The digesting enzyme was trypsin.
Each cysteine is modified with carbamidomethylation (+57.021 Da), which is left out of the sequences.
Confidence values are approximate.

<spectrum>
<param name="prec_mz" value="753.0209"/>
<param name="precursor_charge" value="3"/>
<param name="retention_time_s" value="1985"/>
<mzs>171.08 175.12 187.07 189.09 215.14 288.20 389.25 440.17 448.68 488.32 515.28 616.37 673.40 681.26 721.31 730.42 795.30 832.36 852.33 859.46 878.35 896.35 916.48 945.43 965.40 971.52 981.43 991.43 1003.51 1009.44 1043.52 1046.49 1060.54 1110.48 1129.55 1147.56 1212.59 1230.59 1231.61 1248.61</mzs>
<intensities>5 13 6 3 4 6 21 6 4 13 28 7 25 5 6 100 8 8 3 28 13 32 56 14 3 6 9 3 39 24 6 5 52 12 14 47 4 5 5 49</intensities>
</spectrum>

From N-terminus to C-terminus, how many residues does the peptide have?
It contains 21 residues.

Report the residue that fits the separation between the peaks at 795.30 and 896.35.
The residue mass of threonine (T) is 101.05, which matches the gap of 101.05.

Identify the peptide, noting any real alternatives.
FM[Oxidation]RDDNTLTSGSGEGGQVTLR, near certain

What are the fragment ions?
171.08 -> int TS-H2O | 175.12 -> y1 | 187.07 -> int GE | 189.09 -> int TS | 215.14 -> int TL | 288.20 -> y2 | 389.25 -> y3 | 440.17 -> b7-NH3 2+ | 448.68 -> b7 2+ | 488.32 -> y4 | 616.37 -> y5 | 673.40 -> y6 | 681.26 -> b5 | 730.42 -> y7 | 795.30 -> b6 | 832.36 -> b7-CH4SO | 859.46 -> y8 | 878.35 -> b7-H2O | 896.35 -> b7 | 916.48 -> y9 | 991.43 -> b8-H2O | 1003.51 -> y10 | 1009.44 -> b8 | 1043.52 -> y11-NH3 | 1046.49 -> y20-H2O 2+ | 1060.54 -> y11 | 1110.48 -> b9 | 1129.55 -> y12-H2O | 1147.56 -> y12 | 1248.61 -> y13

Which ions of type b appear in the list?
b5, b6, b7, b8 and b9.

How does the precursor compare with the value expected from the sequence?
Theoretical m/z 753.0220; mass error -1.4 ppm.